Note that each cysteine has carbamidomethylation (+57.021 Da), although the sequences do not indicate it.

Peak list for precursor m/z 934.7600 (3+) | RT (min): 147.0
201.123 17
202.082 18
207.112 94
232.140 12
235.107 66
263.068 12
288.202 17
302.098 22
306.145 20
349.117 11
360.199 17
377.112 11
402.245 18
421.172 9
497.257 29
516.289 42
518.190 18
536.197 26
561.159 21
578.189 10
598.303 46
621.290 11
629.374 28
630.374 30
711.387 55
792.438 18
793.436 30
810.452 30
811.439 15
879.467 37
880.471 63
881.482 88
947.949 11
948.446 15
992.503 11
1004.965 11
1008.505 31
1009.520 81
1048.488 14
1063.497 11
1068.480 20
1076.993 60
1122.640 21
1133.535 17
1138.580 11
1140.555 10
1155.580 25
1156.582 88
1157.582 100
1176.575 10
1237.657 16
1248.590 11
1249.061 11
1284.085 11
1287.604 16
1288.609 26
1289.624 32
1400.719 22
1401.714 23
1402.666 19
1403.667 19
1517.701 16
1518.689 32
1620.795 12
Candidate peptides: {"SFADDIGSNNCGYYDLQAVLTHQGR at M+1": 0.90}
PTMs: only the fixed ones
Molecular formula: C119H177N35O42S
Monoisotopic mass: 2800.2511 Da
Intensity explained: 49%
Protein match: Ubiquitin carboxyl-terminal hydrolase 14 (USP14, P54578)
Organism: Homo sapiens
Order taken from the database: S1-F2, N10-C11, G12-Y13, L16-Q17, G24-R25
Fragment ions:
  202.082 internal SN
  207.112 a2
  232.140 y2
  235.107 b2
  302.098 internal ADD
  306.145 b3
  360.199 y3
  421.172 b4
  497.257 y4
  518.190 b5-18
  536.197 b5
  598.303 y5
  711.387 y6
  792.438 y7-18
  793.436 y7-17
  810.452 y7
  881.482 y8
  947.949 y16(2+)
  948.446 y16(2+)+i
  1004.965 y17(2+)
  1048.488 y18(2+)
  1068.480 y19-17(2+)
  1076.993 y19(2+)
  1122.640 y10
  1133.535 y20(2+)
  1237.657 y11
  1284.085 y23(2+)
  1400.719 y12
  1401.714 y12+i
  1620.795 y14

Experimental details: The origin of the sample is Homo sapiens. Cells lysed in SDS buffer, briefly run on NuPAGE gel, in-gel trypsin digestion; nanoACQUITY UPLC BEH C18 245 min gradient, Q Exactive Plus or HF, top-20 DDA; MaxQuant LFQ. Experimental condition: material: cultured cells; medium: RPMI 1640 with 10% fetal calf serum. Peptide fragmentation: HCD.